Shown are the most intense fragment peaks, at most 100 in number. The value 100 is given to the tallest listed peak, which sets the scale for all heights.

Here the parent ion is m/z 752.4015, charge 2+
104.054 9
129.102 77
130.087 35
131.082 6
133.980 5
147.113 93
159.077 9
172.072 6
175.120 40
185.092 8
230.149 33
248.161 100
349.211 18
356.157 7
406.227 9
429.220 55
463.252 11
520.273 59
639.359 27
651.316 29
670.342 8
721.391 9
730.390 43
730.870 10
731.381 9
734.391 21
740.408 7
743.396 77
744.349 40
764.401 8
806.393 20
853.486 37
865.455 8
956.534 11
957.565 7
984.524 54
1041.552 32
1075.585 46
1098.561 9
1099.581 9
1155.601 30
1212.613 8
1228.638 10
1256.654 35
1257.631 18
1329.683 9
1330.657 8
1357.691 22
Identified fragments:
m/z 147.113: y(1) +K
m/z 248.161: y(2) +T
m/z 349.211: y(3) +T
m/z 406.227: y(4) +G
m/z 463.252: y(5) +G
m/z 520.273: y(6) +G
m/z 651.316: y(7) +M
m/z 764.401: y(8) +L
m/z 865.455: y(9) +T
m/z 1075.585: y(11) +PI
m/z 159.077: b(2) +TG
m/z 429.220: b(4) +NR
m/z 639.359: b(6) +PI
m/z 740.408: b(7) +T
m/z 853.486: b(8) +L
m/z 984.524: b(9) +M
m/z 1041.552: b(10) +G
m/z 1098.561: b(11) +G
m/z 1155.601: b(12) +G
m/z 1256.654: b(13) +T
m/z 1357.691: b(14) +T
m/z 129.102: y(1)-18
m/z 130.087: y(1)-17
m/z 230.149: y(2)-18
m/z 670.342: b(14)-18^2
m/z 131.082: a(2)
m/z 956.534: a(9)
m/z 743.396: precursor-18^2
m/z 172.072: internal GN
m/z 104.054: imm M
First choice: TGNRPITLMGGGTTK (confidence 99%)
Molecular formula: C62H110N20O21S
Monoisotopic mass: 1502.7875 Da
Matched intensity: 77%
Bond coverage: 11 of 14
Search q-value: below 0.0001
Protein match: Tyrosine--tRNA ligase (tyrS, A1B3B3)
Protein's organism: Paracoccus denitrificans
Residues whose order the peaks leave open: T1-G2, N3-R4, P5-I6

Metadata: Taxon: Paracoccus denitrificans PD1222. Sample conditions: strain: PD1222; material: cells; time: mid-exponential phase; extract: SDS lysate, tryptic peptides (SP3). The proteins had been digested by trypsin. Instrument | Q Exactive.